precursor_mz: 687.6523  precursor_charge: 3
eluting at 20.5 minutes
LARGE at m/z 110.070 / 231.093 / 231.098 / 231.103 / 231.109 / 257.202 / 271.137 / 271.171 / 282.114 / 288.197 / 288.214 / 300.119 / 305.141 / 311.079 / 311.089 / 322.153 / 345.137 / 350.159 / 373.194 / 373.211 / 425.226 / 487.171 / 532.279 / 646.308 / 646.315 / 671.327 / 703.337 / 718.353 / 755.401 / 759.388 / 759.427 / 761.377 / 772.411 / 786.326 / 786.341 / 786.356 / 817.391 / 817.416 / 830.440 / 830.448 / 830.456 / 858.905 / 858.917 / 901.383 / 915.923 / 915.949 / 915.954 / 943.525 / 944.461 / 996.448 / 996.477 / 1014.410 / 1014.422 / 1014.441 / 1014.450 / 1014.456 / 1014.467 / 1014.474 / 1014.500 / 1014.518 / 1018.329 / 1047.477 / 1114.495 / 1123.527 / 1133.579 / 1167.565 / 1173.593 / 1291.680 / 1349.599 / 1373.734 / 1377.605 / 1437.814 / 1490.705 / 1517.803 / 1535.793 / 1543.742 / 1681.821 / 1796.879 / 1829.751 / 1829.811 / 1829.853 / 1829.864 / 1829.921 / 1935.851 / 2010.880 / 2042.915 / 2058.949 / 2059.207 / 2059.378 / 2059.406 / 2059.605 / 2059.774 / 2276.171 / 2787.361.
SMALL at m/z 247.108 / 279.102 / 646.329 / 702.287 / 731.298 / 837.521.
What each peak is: {"231.10": "y2 +PD", "345.14": "y3 +N", "1047.48": "y8", "300.12": "b3 +DPS", "350.16": "b6²⁺ +VYH", "786.34": "b7 +S", "1014.45": "b9 +DI", "858.91": "b14²⁺", "915.92": "b15²⁺ +N", "996.45": "b9-H2O", "786.36": "b13-NH3²⁺", "110.07": "immonium H"}
Potential peptides:
  DPSVYHSDIPKWYQNPD: 90%
Chemical formula: C94H129N23O30
Theoretical neutral mass: 2059.9276 Da
Precursor error: +3.6 ppm
Explained intensity: 16%
Bond coverage: 6 of 16
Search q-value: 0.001
Protein match: Beta-galactoside alpha-2,6-sialyltransferase 1 (ST6GAL1, P15907)
Taxon: Homo sapiens
Order not shown by the fragments: D1-S3, V4-H6, D8-I9, P10-Q14, P16-D17

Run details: The material is from Homo sapiens. Sample details: run type: fraction series; strain: IHW09023; material: HLA-homozygous B lymphoblastoid cells; medium: RPMI with 15% fetal bovine serum and sodium pyruvate; extract: HLA-DQ-bound peptides (SPVL3 antibody affinity eluate); fraction: RP-HPLC fraction 21. Protease digestion: not performed. For these measurements the instrument was TripleTOF 5600.